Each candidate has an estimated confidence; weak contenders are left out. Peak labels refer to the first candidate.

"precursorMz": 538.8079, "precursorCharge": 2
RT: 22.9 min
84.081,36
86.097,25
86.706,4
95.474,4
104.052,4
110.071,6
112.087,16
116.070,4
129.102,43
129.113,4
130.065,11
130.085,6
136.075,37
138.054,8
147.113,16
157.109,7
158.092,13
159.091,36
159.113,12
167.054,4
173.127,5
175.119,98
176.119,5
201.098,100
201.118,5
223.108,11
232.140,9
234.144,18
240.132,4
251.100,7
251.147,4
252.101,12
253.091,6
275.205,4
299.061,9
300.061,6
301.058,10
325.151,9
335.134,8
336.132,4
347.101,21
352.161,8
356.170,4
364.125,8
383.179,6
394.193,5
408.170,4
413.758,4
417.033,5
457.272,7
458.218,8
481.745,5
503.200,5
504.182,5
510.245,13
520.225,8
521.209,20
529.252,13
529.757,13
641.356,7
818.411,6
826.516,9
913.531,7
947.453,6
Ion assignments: {"84.08": "K-NH3 immonium", "86.10": "L/I immonium", "129.10": "y1-H2O", "130.09": "y1-NH3", "136.08": "Y immonium", "147.11": "y1", "223.11": "a2", "251.10": "b2", "275.21": "y2", "413.76": "y8 2+", "457.27": "y9 2+", "826.52": "y8", "913.53": "y9"}
Likeliest peptide: YSGGPQIVKK
Probability correct: 0.90
Mods: none
Elemental formula: C49H81N13O14
Calculated monoisotopic mass: 1075.6026 Da
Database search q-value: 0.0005
Species: Homo sapiens
Observed mass: 1075.601 Da
Order not shown by the fragments: G3-V8

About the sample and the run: Biological source: Homo sapiens. Sample conditions: strain: HEK293; material: cell lysate; extract: GFP-Trap affinity pull-down. Protease used: trypsin. MS instrument: Q Exactive HF-X | fragmentation: HCD.